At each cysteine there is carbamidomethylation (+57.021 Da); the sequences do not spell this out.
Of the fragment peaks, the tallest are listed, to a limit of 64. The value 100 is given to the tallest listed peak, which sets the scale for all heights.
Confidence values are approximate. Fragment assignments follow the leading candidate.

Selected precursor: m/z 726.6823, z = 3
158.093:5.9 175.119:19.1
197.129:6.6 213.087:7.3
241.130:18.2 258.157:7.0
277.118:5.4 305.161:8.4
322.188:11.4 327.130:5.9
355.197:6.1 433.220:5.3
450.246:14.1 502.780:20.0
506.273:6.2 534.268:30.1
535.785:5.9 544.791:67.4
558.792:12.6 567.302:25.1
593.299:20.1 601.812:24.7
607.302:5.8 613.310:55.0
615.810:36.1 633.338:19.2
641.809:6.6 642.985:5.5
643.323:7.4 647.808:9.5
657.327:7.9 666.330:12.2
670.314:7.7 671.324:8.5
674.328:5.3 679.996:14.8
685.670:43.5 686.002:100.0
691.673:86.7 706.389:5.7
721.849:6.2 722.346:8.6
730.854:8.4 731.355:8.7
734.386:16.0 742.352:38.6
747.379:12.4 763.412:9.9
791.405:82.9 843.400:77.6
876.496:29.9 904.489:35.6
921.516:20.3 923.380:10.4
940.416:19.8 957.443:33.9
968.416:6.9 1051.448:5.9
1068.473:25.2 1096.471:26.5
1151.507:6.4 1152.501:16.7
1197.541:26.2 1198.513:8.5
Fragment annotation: none
Top candidate: not identified

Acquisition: Species: Sus scrofa domesticus. Proteolysis was carried out with trypsin. Acquisition: HCD on Q Exactive HF.